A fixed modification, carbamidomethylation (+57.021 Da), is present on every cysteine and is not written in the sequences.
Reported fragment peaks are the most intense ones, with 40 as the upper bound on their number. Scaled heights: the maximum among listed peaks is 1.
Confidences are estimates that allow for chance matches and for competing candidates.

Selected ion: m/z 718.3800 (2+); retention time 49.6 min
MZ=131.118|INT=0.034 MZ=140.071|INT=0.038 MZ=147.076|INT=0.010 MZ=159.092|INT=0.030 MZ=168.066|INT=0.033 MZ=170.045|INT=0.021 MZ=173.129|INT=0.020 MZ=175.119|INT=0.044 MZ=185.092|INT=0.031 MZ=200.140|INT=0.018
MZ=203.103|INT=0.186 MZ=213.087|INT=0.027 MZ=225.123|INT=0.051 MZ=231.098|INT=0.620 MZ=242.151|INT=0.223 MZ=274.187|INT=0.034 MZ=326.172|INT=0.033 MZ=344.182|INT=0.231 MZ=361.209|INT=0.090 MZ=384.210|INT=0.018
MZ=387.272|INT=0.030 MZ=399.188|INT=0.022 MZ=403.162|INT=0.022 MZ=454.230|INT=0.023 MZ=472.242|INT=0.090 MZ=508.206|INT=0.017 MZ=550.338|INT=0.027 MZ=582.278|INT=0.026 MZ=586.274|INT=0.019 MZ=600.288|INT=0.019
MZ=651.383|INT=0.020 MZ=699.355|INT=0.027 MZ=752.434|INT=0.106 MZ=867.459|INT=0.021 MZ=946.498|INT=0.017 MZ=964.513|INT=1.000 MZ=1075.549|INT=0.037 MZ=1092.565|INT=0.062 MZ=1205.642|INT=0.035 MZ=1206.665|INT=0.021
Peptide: TELQPDTTYIVR 0.90
Mods: none | Precursor error: +7.0 ppm | Explained intensity: 82% | Cleavages seen: 10 of 11 | Protein match: Ephrin type-A receptor 1 (EPHA1, P21709) | Residues: 504-515 | Taxon: Homo sapiens
What each peak is:
MZ=131.118|INT=0.034 [unknown] MZ=140.071|INT=0.038 [unknown] MZ=147.076|INT=0.010 [unknown] MZ=159.092|INT=0.030 [unknown] MZ=168.066|INT=0.033 [unknown] MZ=170.045|INT=0.021 [unknown] MZ=173.129|INT=0.020 [unknown] MZ=175.119|INT=0.044 [y1] MZ=185.092|INT=0.031 [unknown] MZ=200.140|INT=0.018 [unknown]
MZ=203.103|INT=0.186 [a2] MZ=213.087|INT=0.027 [b2-H2O] MZ=225.123|INT=0.051 [unknown] MZ=231.098|INT=0.620 [b2] MZ=242.151|INT=0.223 [int(LQ)] MZ=274.187|INT=0.034 [y2] MZ=326.172|INT=0.033 [b3-H2O] MZ=344.182|INT=0.231 [b3] MZ=361.209|INT=0.090 [unknown] MZ=384.210|INT=0.018 [unknown]
MZ=387.272|INT=0.030 [y3] MZ=399.188|INT=0.022 [unknown] MZ=403.162|INT=0.022 [unknown] MZ=454.230|INT=0.023 [b4-H2O] MZ=472.242|INT=0.090 [b4] MZ=508.206|INT=0.017 [unknown] MZ=550.338|INT=0.027 [y4] MZ=582.278|INT=0.026 [unknown] MZ=586.274|INT=0.019 [unknown] MZ=600.288|INT=0.019 [unknown]
MZ=651.383|INT=0.020 [y5] MZ=699.355|INT=0.027 [unknown] MZ=752.434|INT=0.106 [y6] MZ=867.459|INT=0.021 [y7] MZ=946.498|INT=0.017 [y8-H2O] MZ=964.513|INT=1.000 [y8] MZ=1075.549|INT=0.037 [y9-NH3] MZ=1092.565|INT=0.062 [y9] MZ=1205.642|INT=0.035 [unknown] MZ=1206.665|INT=0.021 [unknown]

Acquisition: Sample organism: Homo sapiens. Fragmentation was done with HCD.